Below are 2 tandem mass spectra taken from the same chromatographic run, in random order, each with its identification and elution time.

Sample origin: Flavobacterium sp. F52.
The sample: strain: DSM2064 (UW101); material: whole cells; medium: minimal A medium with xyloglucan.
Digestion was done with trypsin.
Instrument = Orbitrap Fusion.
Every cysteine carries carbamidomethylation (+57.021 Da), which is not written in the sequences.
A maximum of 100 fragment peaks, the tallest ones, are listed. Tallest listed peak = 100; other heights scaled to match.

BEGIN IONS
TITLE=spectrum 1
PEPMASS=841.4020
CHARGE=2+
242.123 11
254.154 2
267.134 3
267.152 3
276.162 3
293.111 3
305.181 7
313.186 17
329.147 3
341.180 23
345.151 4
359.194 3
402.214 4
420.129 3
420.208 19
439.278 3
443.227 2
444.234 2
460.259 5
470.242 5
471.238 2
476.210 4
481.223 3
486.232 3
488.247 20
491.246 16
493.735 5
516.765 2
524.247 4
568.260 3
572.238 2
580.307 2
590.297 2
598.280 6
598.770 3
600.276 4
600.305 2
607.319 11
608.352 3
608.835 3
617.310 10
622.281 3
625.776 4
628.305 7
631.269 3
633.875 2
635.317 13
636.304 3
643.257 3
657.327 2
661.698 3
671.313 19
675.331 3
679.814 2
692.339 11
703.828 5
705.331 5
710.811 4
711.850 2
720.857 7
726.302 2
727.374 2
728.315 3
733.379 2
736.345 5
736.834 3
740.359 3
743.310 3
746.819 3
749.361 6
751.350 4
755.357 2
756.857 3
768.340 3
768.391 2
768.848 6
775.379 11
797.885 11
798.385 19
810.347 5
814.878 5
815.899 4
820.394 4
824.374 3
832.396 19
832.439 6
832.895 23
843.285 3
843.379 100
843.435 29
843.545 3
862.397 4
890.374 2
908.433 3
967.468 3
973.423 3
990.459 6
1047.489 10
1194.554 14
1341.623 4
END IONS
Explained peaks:
m/z 305.181: y3
m/z 420.208: y4
m/z 491.246: y5
m/z 628.305: y6
m/z 775.379: y7
m/z 862.397: y8
m/z 990.459: y9
m/z 1047.489: y10
m/z 524.247: y10^2+
m/z 1194.554: y11
m/z 1341.623: y12
m/z 671.313: y12^2+
m/z 720.857: y13^2+
m/z 749.361: y14^2+
m/z 797.885: y15^2+
m/z 341.180: b4
m/z 488.247: b5
m/z 635.317: b6
m/z 692.339: b7
m/z 820.394: b8
m/z 768.340: b15^2+
m/z 973.423: y9-NH3
m/z 711.850: y13-H2O^2+
m/z 740.359: y14-H2O^2+
m/z 470.242: b5-H2O
m/z 617.310: b6-H2O
m/z 313.186: a4
m/z 607.319: a6
m/z 832.396: precursor-H2O^2+
m/z 832.895: precursor-NH3^2+
m/z 798.385: y15^2+ 13C
Proposed sequence: SPGVFFGQSFHAN(+0.98)GTK
P(correct): 0.98
tR = 31.4 min

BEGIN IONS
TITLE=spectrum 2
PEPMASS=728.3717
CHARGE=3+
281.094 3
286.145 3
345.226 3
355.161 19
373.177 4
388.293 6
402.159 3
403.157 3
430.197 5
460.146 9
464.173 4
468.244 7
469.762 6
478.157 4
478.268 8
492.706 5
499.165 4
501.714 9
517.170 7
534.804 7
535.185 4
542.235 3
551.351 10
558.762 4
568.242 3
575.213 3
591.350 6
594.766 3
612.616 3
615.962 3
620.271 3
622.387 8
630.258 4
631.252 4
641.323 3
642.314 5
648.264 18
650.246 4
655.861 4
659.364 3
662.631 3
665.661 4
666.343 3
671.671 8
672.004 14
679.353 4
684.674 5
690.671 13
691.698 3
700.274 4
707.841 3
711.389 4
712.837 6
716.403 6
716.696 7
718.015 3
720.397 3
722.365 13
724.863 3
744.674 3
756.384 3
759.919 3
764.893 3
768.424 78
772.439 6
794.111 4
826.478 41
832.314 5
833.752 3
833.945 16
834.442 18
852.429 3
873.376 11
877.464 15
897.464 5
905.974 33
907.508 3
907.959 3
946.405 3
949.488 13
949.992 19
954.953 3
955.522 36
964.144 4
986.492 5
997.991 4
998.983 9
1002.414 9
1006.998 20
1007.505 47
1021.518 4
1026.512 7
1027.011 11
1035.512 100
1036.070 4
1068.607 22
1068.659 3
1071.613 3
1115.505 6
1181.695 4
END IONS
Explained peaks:
m/z 388.293: y3
m/z 551.351: y4
m/z 622.387: y5
m/z 826.478: y7
m/z 955.522: y8
m/z 478.268: y8^2+
m/z 1068.607: y9
m/z 534.804: y9^2+
m/z 1181.695: y10
m/z 591.350: y10^2+
m/z 655.861: y11^2+
m/z 768.424: y13^2+
m/z 833.945: y14^2+
m/z 877.464: y15^2+
m/z 905.974: y16^2+
m/z 949.488: y17^2+
m/z 1006.998: y18^2+
m/z 671.671: y18^3+
m/z 1035.512: y19^2+
m/z 286.145: b3
m/z 373.177: b4
m/z 430.197: b5
m/z 648.264: b7
m/z 873.376: b9
m/z 1002.414: b10
m/z 1115.505: b11
m/z 469.762: y8-NH3^2+
m/z 711.389: y12-NH3^2+
m/z 759.919: y13-NH3^2+
m/z 897.464: y16-NH3^2+
m/z 997.991: y18-H2O^2+
m/z 1026.512: y19-H2O^2+
m/z 1027.011: y19-NH3^2+
m/z 355.161: b4-H2O
m/z 630.258: b7-H2O
m/z 620.271: a7
m/z 722.365: precursor-H2O^3+
m/z 468.244: PQEI internal
m/z 672.004: y18^3+ 13C
m/z 834.442: y14^2+ 13C
m/z 949.992: y17^2+ 13C
m/z 1007.505: y18^2+ 13C
Proposed sequence: IGN(+0.98)SGSMPQEIIEGFAYLKK
P(correct): 0.98
tR = 42.9 min